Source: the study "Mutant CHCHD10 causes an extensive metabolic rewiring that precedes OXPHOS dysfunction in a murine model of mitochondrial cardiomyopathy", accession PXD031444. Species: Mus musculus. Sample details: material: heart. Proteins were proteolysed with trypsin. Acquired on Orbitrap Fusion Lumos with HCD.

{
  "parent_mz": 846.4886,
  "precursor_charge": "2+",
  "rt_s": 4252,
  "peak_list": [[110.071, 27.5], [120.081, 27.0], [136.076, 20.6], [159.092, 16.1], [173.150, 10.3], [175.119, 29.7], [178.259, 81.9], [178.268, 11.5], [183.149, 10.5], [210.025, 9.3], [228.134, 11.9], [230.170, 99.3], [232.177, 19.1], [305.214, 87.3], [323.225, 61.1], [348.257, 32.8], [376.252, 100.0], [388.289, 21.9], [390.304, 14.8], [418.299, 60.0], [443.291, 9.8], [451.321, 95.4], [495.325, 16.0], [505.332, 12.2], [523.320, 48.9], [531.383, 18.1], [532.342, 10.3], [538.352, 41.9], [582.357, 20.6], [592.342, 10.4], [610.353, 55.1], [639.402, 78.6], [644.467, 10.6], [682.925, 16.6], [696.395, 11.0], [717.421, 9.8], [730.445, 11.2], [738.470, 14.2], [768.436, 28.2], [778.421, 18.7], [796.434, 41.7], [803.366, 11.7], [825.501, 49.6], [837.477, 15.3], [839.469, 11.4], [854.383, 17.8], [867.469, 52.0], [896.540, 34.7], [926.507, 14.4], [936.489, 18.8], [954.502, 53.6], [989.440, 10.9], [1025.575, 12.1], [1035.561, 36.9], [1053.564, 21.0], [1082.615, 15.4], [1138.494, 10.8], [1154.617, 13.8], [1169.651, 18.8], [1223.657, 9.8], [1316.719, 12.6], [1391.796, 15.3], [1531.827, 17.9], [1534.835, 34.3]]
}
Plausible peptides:
1. (tmtpro)-AFSWASVTSK(tmtpro) (prob. 99%)
Molecular formula: C66[13C]14H124N14[15N]4O21
Monoisotopic mass: 1690.9540 Da
Bonds covered: 9 of 9
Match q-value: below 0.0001
Precursor neutral mass: 1690.963 Da
Residues the ladder does not order: none
Annotated peaks: 120.081 -> Imm-F, 159.092 -> Imm-W, 305.214 -> tag ion, 348.257 -> a1+, 376.252 -> b1+, 451.321 -> y1+, 495.325 -> a2+, 523.320 -> b2+, 538.352 -> y2+, 582.357 -> a3+, 592.342 -> b3-H2O+, 610.353 -> b3+, 639.402 -> y3+, 738.470 -> y4+, 768.436 -> a4+, 778.421 -> b4-H2O+, 796.434 -> b4+, 825.501 -> y5+, 837.477 -> p-H2O++, 839.469 -> a5+, 867.469 -> b5+, 896.540 -> y6+, 926.507 -> a6+, 936.489 -> b6-H2O+, 954.502 -> b6+, 1025.575 -> a7+, 1035.561 -> b7-H2O+, 1053.564 -> b7+, 1082.615 -> y7+, 1154.617 -> b8+, 1169.651 -> y8+, 1316.719 -> y9+